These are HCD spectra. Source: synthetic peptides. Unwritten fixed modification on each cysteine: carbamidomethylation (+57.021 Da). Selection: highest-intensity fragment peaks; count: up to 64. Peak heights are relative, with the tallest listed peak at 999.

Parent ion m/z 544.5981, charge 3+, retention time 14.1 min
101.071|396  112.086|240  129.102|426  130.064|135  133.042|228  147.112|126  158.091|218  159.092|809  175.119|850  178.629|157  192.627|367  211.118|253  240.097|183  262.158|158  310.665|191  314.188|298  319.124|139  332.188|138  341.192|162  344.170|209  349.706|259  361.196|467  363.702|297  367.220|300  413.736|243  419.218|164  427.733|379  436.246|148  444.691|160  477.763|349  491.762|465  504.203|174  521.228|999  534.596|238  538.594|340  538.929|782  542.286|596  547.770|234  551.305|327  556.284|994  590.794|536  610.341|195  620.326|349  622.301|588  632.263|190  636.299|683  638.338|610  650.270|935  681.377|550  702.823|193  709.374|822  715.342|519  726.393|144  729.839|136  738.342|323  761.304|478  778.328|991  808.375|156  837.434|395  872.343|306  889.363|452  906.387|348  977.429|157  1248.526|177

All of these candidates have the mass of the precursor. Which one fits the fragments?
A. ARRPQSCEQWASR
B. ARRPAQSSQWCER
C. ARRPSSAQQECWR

C, sequence ARRPSSAQQECWR.

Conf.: secure
Explained peaks: immonium Q (101.07); immonium R-NH3 (112.09); immonium C(cam) (133.04); y1-NH3 (158.09); immonium W (159.09); y1 (175.12); b3++ (192.63); b2-NH3 (211.12); internal-RPS (341.19); y2-NH3 (344.17); y2 (361.20); b7++ (363.70); b3-NH3 (367.22); b8-NH3++ (419.22); b8++ (427.73); y6-H2O++ (444.69); b9++ (491.76); y3-NH3 (504.20); y3 (521.23); p-H2O+++ (538.59); p-NH3+++ (538.93); b10-NH3++ (547.77); b5-NH3 (551.31); b10++ (556.28); y4-H2O (632.26); b11++ (636.30); b6-NH3 (638.34); y4 (650.27); y11++ (702.82); b7-NH3 (709.37); b7 (726.39); y5-NH3 (761.30); y5 (778.33); b8-NH3 (837.43); y6-NH3 (889.36); y6 (906.39); y7 (977.43)